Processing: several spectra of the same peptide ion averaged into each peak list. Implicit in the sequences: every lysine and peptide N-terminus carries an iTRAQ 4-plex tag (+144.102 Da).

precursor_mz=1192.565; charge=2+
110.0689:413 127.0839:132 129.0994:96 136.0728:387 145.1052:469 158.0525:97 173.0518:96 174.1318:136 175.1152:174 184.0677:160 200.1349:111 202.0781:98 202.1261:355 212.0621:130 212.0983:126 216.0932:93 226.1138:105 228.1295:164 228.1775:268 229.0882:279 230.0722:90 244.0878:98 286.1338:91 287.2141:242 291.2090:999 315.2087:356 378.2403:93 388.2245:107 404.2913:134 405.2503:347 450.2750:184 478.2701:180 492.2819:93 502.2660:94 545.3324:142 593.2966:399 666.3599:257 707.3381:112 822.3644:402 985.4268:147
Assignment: GLYDNDYMFNNNIFNNK, 0.99
Monoisotopic mass: 2383.1147 Da
Bonds covered: 10 of 16
Residues the ladder does not order: M8-I13, F14-N15
Peak assignments:
136.0728  imm Y
145.1052  cleaved tag
174.1318  a1
200.1349  internal-NI-CO
202.0781  internal-DN-CO
202.1261  b1
228.1295  internal-NI
229.0882  internal-NN
230.0722  internal-DN
287.2141  a2
291.2090  y1
315.2087  b2
388.2245  y2-NH3
405.2503  y2
450.2750  a3
478.2701  b3
502.2660  y3-NH3
593.2966  b4
666.3599  y4
707.3381  b5
822.3644  b6
985.4268  b7

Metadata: The material is from Plasmodium falciparum. These are HCD spectra.